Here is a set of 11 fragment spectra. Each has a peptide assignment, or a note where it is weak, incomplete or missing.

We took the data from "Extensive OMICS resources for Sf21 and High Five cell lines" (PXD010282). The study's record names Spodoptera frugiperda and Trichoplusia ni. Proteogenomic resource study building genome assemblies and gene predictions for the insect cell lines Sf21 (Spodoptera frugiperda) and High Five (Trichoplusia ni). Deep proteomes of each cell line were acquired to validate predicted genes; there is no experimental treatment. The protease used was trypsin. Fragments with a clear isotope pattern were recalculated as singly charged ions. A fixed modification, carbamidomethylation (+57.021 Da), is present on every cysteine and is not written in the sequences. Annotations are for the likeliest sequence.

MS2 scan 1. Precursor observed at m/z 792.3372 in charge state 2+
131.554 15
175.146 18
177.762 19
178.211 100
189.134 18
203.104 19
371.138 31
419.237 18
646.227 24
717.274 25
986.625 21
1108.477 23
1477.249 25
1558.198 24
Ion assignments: b3 +[Gln->pyro-Glu]-QMQ 371.14; b5 +M[Oxidation]Q 646.23; b6 +A 717.27
Sequence: [Gln->pyro-Glu]-QMQM[Oxidation]QAASGASTTTTA
Posterior probability: 55%
Other candidates: [Gln->pyro-Glu]-QM[Oxidation]QMQAASGASTTTTA, 5%; anything else, 40%
Localization is not certain.
Precursor neutral mass: 1582.660 Da

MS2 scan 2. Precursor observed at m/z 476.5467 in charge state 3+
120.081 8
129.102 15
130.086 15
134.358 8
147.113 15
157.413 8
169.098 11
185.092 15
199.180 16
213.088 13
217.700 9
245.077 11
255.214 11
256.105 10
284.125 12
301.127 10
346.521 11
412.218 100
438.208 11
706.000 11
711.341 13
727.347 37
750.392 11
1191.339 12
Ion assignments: y1 +K 147.11; y5 711.34; y11^3 438.21; b2 +DP 213.09; b3 +A 284.13; y1-18 129.10; y1-17 130.09; a2 185.09
Sequence: DPAMSSQTYHYK
Posterior probability: 90%
Other candidates: none
Precursor neutral mass: 1426.618 Da

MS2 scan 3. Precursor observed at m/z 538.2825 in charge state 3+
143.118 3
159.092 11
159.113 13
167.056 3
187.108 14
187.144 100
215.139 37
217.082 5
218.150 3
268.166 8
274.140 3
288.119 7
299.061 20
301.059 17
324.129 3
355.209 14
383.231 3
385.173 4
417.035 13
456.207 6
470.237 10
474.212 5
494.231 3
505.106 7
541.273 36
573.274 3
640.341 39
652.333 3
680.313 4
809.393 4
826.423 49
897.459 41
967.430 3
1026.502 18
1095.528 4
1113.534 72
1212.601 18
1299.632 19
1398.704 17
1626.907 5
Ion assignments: y2 +AK 218.15; y3 +H 355.21; y4 +D 470.24; y5 +A 541.27; y6 +V 640.34; y7 +W 826.42; y8 +A 897.46; y9 +E 1026.50; y10 +S 1113.53; y11 +V 1212.60; y12 +S 1299.63; y13 +V 1398.70; b2 +TL 215.14; y7-17 809.39; y10-18 1095.53; b4-18 383.23; a2 187.14; VS-28 internal 159.11; VS internal 187.11; SE internal 217.08; SVS internal 274.14; SEA internal 288.12; ADH internal 324.13; immonium W 159.09
Sequence: TLVSVSEAWVADHAK
Posterior probability: 99%
Other candidates: none
Protein: Protein odr-4 homolog (LOC113494920, A0A7E5VM21)
Precursor neutral mass: 1611.826 Da

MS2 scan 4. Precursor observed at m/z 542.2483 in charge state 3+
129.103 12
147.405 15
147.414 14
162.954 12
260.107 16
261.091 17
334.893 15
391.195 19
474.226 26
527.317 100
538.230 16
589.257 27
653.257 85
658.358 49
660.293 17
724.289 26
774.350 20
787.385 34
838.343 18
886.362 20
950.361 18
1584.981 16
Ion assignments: y3 +SER 391.20; y4 +M[Oxidation] 538.23; y5 +D 653.26; y6 +A 724.29; y7 +N 838.34; b5 527.32; b6 +M 658.36; y5-64 589.26; y6-64 660.29; y8-17 950.36; ME internal 261.09
Sequence: KVEAVMENADM[Oxidation]SER
Posterior probability: 99%
Other candidates: none
Precursor neutral mass: 1623.723 Da

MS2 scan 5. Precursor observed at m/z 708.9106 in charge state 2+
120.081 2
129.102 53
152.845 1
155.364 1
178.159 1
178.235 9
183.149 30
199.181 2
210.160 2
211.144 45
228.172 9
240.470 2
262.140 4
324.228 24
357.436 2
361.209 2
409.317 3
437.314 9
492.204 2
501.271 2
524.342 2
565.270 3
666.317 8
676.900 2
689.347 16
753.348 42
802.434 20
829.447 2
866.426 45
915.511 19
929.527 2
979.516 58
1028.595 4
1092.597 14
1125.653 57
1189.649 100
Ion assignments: y2 +DK 262.14; y3 +V 361.21; y5 +GM[Oxidation] 565.27; y6 +T 666.32; y7 +S 753.35; y8 +I 866.43; y9 +I 979.52; y10 +L 1092.60; y11 +P 1189.65; b2 +KV 228.17; y1-18 129.10; y5-64 501.27; y7-64 689.35; y8-64 802.43; y10-64 1028.60; y11-64 1125.65; b2-18 210.16; b2-17 211.14; b6-17^2 324.23; PLII internal 437.31; PLIIS internal 524.34
Sequence: KVPLIISTGM[Oxidation]VDK
Posterior probability: 99%
Other candidates: none
Precursor neutral mass: 1415.807 Da

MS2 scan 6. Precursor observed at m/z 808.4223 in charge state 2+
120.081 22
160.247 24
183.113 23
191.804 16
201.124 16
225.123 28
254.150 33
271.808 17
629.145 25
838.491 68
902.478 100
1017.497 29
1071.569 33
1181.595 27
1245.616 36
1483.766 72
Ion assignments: y8 902.48; y9 +D 1017.50; y11 +DI 1245.62; b2 +VT 201.12; b2-18 183.11; b3-18 254.15
Sequence: VTAVDIDPAM[Oxidation]LDIAR
Posterior probability: 90%
Other candidates: none
Protein: LOW QUALITY PROTEIN: methyltransferase-like protein 13 (LOC113501336, A0A7E5WC18)
Precursor neutral mass: 1614.830 Da

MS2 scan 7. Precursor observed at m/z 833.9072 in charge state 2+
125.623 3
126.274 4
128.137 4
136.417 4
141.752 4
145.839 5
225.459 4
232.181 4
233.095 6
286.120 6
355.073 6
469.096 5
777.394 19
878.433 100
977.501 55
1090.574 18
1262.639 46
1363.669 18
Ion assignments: y8 777.39; y9 +T 878.43; y10 +V 977.50; y11 +L 1090.57; y13 +GD 1262.64; y14 +T 1363.67; b3-18 286.12; TM internal 233.10
Sequence: ATMTGDLVTSSQAAASR
Posterior probability: 90%
Other candidates: none
Precursor neutral mass: 1665.800 Da

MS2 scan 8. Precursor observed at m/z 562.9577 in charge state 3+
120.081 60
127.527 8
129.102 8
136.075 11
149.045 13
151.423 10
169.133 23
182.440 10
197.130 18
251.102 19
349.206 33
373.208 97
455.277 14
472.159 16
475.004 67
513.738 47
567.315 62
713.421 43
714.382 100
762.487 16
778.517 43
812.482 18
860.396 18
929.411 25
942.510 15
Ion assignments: y3 +TTK 349.21; y5 +FA 567.32; y6 +F 714.38; y8 +DI 942.51; b8 860.40; y1-18 129.10; b2-18 197.13; immonium F 120.08
Sequence: LTTQEATDIFFATTK
Posterior probability: 90%
Other candidates: none
Precursor neutral mass: 1685.851 Da

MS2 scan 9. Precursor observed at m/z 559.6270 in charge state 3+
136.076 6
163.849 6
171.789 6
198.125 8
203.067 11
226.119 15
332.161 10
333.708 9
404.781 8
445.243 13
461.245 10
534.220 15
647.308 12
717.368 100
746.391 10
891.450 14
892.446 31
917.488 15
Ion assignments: y3 +QWK 461.25; y6 +GAQ 717.37; y8 +TV 917.49; b2 +SD 203.07; b5 +PYA 534.22; b6 +I 647.31; PYA internal 332.16; PYAI internal 445.24; immonium Y 136.08
Sequence: SDPYAIITVGAQQWK
Posterior probability: 90%
Other candidates: none
Precursor neutral mass: 1675.859 Da

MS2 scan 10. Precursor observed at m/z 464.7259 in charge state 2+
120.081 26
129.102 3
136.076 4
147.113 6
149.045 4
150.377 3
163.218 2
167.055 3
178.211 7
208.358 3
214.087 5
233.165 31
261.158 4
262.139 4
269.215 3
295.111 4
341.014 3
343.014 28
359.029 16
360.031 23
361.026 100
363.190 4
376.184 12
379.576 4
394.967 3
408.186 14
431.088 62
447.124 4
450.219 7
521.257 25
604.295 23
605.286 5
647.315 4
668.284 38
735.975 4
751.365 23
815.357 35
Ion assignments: y1 +K 147.11; y2 +D 262.14; y3 +T 363.19; y4 +S 450.22; y5 +A 521.26; y6 +M[Oxidation] 668.28; y7 +F 815.36; y7^2 408.19; b2 +IF 261.16; y1-18 129.10; y6-64 604.30; y7-64 751.37; y7-64^2 376.18; a2 233.17; immonium F 120.08
Sequence: IFM[Oxidation]ASTDK
Posterior probability: 99%
Other candidates: none
Precursor neutral mass: 927.437 Da

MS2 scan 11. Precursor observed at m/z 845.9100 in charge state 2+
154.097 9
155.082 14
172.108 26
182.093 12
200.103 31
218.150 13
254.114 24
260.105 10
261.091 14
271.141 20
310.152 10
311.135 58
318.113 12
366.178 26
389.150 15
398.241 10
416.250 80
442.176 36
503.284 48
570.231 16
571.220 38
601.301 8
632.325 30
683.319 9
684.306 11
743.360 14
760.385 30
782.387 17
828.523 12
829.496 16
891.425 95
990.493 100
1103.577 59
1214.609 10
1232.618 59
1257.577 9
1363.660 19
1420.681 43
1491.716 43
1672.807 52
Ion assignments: y2 +AK 218.15; y4 +PT 416.25; y5 +S 503.28; y6 +E 632.33; y7 +Q 760.39; y8 +M 891.43; y9 +V 990.49; y10 +I 1103.58; y11 +E 1232.62; y12 +M 1363.66; y13 +G 1420.68; y14 +A 1491.72; b2 +QA 200.10; b3 +A 271.14; y4-18 398.24; y7-17 743.36; y11-18 1214.61; b2-18 182.09; b3-17 254.11; b4-18 310.15; b4-17 311.14; b5-17 442.18; b6-18 570.23; b6-17 571.22; b7-18 683.32; b7-17 684.31; b8-18 782.39; a2 172.11; MQ internal 260.11; ME internal 261.09; GME internal 318.11; MQE internal 389.15
Sequence: QAAGMEIVMQESPTAK
Posterior probability: 99%
Other candidates: none
Protein: Protein FAM98A (LOC113505056, A0A7E5WRW4)
Precursor neutral mass: 1689.805 Da